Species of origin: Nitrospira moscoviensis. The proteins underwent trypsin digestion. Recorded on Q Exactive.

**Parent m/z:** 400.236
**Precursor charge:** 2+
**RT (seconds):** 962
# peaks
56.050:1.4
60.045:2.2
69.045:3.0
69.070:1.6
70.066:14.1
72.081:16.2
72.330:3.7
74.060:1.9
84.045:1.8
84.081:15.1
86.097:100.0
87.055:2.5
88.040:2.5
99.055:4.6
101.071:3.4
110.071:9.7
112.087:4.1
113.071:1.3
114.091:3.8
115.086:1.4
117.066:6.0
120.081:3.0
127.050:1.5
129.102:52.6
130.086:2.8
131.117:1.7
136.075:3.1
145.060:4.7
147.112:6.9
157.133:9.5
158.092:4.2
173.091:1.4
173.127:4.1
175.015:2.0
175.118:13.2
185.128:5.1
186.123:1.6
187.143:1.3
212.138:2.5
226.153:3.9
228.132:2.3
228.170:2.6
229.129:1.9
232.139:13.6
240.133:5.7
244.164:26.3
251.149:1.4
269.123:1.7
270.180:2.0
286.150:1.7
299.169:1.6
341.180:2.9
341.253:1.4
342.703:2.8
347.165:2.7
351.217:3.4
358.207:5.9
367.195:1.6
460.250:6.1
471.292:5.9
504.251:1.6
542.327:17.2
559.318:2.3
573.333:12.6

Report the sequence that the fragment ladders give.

The precursor at m/z 400.236 with charge 2+ has a neutral mass of 798.457 Da.

The y ions, taken from the C-terminus, build up from water plus a proton (19.018):
y1 147.112: +128.094 = K
y2 244.164: +97.052 = P
y3 358.207: +114.043 = N
y4 471.292: +113.085 = L/I
y5 542.327: +71.035 = A
Last y ion to MH+: 257.14 = a gap that fits E + K, or R + T (order open)

Sequence with mass gaps: {257.14}ALNPK. Mass does not tell L from I, so L stands for either.

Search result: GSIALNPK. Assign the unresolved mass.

Gap 257.14 -> GSI (257.138)
The peptide's calculated mass is 798.460 Da.

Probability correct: 99%
Matched peaks: 60.045 imm. S, 70.066 imm. P, 84.081 imm. K-NH3, 86.097 imm. L/I, 87.055 imm. N, 117.066 a2, 127.050 b2-H2O, 129.102 y1-H2O, 130.086 y1-NH3, 145.060 b2, 147.112 y1, 157.133 int(IA-CO), 185.128 int(IA), 226.153 y2-H2O, 228.132 int(LN), 240.133 b3-H2O, 244.164 y2, 299.169 int(ALN), 341.180 y3-NH3, 358.207 y3, 471.292 y4, 542.327 y5